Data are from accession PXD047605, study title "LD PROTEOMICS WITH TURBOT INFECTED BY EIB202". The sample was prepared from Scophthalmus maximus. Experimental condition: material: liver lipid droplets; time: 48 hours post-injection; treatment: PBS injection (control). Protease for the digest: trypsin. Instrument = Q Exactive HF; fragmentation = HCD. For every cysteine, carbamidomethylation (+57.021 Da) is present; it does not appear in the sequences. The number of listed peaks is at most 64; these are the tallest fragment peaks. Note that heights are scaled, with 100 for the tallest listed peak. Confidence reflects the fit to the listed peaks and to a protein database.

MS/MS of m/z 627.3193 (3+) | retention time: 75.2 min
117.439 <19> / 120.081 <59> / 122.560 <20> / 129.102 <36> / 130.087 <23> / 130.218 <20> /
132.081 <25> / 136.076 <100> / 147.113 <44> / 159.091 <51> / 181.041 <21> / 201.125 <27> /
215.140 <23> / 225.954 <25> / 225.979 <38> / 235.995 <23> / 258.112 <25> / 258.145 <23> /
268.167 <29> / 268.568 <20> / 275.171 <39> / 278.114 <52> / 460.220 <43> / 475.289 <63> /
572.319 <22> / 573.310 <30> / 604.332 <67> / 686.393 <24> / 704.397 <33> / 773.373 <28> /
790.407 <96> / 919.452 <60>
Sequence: YNLSILEQEWESLQK - 99%
Molecular formula: C85H130N20O28 | Monoisotopic mass: 1878.9363 Da | Mass error: -0.1 ppm | Matched intensity: 69%
Peak annotations: y1 (147.113), y2 (275.171), y4 (475.289), y5 (604.332), y6 (790.407), y7 (919.452), b2 (278.114), b6 (704.397), y1-18 (129.102), y1-17 (130.087), y2-17 (258.145), y6-17 (773.373), b4-18 (460.220), b5-18 (573.310), b6-18 (686.393), internal-LS (201.125), imm(Y) (136.076), imm(W) (159.091)